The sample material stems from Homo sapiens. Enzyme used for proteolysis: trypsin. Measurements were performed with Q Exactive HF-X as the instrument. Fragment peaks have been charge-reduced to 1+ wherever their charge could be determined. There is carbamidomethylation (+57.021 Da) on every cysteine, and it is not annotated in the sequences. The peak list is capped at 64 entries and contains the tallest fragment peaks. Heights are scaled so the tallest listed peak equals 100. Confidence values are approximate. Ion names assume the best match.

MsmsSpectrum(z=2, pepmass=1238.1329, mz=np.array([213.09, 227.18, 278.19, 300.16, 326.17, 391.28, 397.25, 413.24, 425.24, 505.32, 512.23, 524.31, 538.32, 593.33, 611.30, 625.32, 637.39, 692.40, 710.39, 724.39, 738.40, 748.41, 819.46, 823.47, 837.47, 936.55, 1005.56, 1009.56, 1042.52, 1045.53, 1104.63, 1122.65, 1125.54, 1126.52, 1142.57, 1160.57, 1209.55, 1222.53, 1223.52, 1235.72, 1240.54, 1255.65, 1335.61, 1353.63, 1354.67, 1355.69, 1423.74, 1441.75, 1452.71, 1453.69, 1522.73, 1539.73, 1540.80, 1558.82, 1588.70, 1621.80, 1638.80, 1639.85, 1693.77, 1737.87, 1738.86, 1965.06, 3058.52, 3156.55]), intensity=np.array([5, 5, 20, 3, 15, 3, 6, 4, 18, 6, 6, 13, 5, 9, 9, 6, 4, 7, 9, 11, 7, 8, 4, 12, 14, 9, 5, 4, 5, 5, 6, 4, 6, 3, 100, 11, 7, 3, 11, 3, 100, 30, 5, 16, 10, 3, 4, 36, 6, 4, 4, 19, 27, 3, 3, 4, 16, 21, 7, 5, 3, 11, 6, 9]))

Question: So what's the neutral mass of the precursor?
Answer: (m/z − 1.00728) × 2 = 2474.251 Da.

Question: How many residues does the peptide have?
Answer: It has 22 residues.

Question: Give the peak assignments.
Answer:
- 213.09: internal PD
- 227.18: b2
- 278.19: y2
- 300.16: internal IGE
- 326.17: internal PDL
- 391.28: y3
- 397.25: internal SVIP
- 413.24: b4
- 425.24: internal PDLV
- 505.32: y4
- 524.31: internal PDLVV
- 625.32: b6
- 738.40: b7
- 748.41: y6
- 819.46: b8-H2O
- 837.47: b8
- 936.55: b9
- 1005.56: b10-H2O
- 1045.53: y9-H3PO4
- 1104.63: b11-H2O
- 1122.65: b11
- 1142.57: y10-H3PO4
- 1222.53: y10-H2O
- 1223.52: y10-NH3
- 1235.72: b12
- 1240.54: y10
- 1255.65: y11-H3PO4
- 1335.61: y11-H2O
- 1353.63: y11
- 1441.75: y13-H3PO4
- 1452.71: y12
- 1539.73: y13
- 1540.80: y14-H3PO4
- 1638.80: y14
- 1737.87: y15
- 1965.06: y18-H3PO4

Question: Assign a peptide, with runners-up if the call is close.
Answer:
1) LIGEPDLVVSVIPNNS[Phospho]NENIPR[Label:13C(6)] | 0.99

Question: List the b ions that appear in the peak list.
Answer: b2, b4, b6, b7, b8, b9, b11 and b12.

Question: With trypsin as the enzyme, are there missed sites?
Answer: No, none.